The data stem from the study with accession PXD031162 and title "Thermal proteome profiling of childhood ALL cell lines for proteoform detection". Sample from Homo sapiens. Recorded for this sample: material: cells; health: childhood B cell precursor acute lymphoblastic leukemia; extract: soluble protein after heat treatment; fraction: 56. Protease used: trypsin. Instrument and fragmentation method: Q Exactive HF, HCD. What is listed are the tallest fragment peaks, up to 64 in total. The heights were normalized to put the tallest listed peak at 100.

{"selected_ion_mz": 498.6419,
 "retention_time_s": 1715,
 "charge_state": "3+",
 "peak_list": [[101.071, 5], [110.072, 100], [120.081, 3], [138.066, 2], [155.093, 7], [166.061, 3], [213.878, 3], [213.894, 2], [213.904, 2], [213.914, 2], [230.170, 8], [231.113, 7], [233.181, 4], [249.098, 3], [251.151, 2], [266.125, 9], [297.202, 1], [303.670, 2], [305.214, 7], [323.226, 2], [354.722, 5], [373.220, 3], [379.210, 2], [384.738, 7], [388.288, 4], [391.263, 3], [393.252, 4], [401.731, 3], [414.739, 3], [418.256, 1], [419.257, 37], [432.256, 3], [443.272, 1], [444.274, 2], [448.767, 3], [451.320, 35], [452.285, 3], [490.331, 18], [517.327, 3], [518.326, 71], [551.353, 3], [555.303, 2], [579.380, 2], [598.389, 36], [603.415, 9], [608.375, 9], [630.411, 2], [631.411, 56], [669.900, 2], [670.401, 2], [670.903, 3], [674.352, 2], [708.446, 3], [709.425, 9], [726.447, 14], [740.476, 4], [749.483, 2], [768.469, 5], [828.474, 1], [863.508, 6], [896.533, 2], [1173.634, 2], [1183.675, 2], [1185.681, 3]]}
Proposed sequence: [+304.2071]-NVIHQFK[+304.2071] (prob. 99%)
Modifications: a TMTpro tag on the N-terminus and a TMTpro tag on K7; Chemical formula: C57[13C]14H114N14[15N]4O16; Theoretical neutral mass: 1492.9011 Da; Precursor mass error: +1.8 ppm; Explained intensity: 79%; Backbone bonds with an ion: 6 of 6; Measured neutral mass: 1492.904 Da
Annotation: 451.320 (y1) | 598.389 (y2) | 726.447 (y3) | 863.508 (y4) | 432.256 (y4^2+) | 419.257 (b1) | 518.326 (b2) | 631.411 (b3) | 768.469 (b4) | 384.738 (b4^2+) | 896.533 (b5) | 448.767 (b5^2+) | 709.425 (y3-NH3) | 391.263 (a1) | 490.331 (a2) | 603.415 (a3) | 740.476 (a4) | 251.151 (internal IH) | 266.125 (internal HQ) | 379.210 (internal IHQ) | 101.071 (imm(Q)) | 110.072 (imm(H)) | 120.081 (imm(F)) | 305.214 (tag ion)